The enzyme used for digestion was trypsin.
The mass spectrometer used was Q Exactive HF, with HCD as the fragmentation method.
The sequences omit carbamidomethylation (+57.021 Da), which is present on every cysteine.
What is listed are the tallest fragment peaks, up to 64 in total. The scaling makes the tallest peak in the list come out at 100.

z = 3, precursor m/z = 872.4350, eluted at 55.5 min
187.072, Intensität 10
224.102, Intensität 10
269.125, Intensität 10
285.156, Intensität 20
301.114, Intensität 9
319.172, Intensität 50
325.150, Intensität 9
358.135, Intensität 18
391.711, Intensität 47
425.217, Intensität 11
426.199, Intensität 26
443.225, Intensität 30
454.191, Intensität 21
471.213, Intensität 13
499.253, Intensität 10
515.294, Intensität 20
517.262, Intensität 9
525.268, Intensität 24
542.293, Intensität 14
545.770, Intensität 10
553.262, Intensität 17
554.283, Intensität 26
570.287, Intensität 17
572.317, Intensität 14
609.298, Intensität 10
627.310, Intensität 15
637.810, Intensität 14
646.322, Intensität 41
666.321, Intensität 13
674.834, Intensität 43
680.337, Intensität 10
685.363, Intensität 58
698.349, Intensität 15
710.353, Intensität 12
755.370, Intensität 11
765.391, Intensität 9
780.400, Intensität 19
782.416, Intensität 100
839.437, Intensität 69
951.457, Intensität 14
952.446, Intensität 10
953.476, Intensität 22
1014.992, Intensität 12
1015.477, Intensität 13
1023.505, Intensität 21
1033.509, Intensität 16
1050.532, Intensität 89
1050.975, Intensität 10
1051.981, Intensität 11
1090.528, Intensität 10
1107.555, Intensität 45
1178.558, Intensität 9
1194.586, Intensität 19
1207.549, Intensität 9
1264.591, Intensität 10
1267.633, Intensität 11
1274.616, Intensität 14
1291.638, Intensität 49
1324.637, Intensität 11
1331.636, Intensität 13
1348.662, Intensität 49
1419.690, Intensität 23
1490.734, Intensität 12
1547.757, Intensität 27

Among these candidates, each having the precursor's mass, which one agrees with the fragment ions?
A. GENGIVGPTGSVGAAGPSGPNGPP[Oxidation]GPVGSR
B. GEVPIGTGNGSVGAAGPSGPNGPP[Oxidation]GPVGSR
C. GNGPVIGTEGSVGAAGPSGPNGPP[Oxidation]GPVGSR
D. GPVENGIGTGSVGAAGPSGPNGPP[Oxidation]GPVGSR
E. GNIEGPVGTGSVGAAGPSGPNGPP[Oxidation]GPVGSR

Pick A, GENGIVGPTGSVGAAGPSGPNGPP[Oxidation]GPVGSR. b and y ions that find a matching peak: 28 for A, 23 for B, 23 for C, 22 for D and 24 for E.

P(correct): 0.90
Peak labels: b2 at 187.072, internal-GPN at 269.125, internal-NGI at 285.156, b3 at 301.114, y3 at 319.172, internal-GPP[Oxidation]G at 325.150, b4 at 358.135, y8²⁺ at 391.711, b5-NH3 at 454.191, internal-PTGSVG at 499.253, y5 at 515.294, y11-NH3²⁺ at 517.262, a6 at 542.293, y12-NH3²⁺ at 545.770, b6-NH3 at 553.262, y12²⁺ at 554.283, b6 at 570.287, y6 at 572.317, b7-H2O at 609.298, b7 at 627.310, y14-NH3²⁺ at 637.810, y14²⁺ at 646.322, y15-NH3²⁺ at 666.321, y15²⁺ at 674.834, y7 at 685.363, y16²⁺ at 710.353, y8-NH3 at 765.391, y8 at 782.416, y9 at 839.437, b11-H2O at 951.457, b11-NH3 at 952.446, y10 at 953.476, y24-NH3²⁺ at 1014.992, y24²⁺ at 1023.505, y11-NH3 at 1033.509, y11 at 1050.532, y12-NH3 at 1090.528, y12 at 1107.555, y13 at 1194.586, b15 at 1267.633, y14-NH3 at 1274.616, y14 at 1291.638, b16 at 1324.637, y15-NH3 at 1331.636, y15 at 1348.662, y16 at 1419.690, y17 at 1490.734, y18 at 1547.757